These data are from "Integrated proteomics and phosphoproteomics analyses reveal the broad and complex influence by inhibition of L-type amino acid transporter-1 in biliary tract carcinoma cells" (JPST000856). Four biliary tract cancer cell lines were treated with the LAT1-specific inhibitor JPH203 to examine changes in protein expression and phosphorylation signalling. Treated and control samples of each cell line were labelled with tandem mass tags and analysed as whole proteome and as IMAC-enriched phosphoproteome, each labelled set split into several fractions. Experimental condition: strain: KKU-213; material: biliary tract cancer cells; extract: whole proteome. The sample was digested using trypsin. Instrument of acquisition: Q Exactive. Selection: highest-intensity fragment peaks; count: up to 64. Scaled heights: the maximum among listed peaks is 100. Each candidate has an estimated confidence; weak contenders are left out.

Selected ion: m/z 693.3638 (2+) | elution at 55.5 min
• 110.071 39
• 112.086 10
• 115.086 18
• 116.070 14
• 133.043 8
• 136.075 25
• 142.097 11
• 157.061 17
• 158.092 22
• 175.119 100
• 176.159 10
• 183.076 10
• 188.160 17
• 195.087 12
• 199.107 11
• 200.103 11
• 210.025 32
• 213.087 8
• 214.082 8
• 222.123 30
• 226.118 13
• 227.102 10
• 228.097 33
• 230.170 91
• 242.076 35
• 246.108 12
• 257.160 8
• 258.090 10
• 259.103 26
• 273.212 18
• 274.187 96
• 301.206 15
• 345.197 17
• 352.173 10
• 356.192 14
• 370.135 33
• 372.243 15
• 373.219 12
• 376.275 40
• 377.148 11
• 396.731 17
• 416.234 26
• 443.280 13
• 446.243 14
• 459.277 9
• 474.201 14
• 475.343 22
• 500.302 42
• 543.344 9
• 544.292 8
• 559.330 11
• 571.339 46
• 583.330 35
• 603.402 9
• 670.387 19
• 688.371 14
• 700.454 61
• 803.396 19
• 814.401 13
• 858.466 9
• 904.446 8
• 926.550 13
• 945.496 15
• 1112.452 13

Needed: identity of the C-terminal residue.
Arginine (R)

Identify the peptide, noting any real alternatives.
(+229.16)-DTLEN(+0.98)TIGHR [very strong, 99%]

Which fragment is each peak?
imm. H at 110.071; imm. R-17 at 112.086; y1-17 at 158.092; y1 at 175.119; cleaved tag at 230.170; b1 at 345.197; y3-17 at 352.173; b2 at 446.243; b3 at 559.330; y5 at 583.330; b4 at 688.371; b5 at 803.396; b6 at 904.446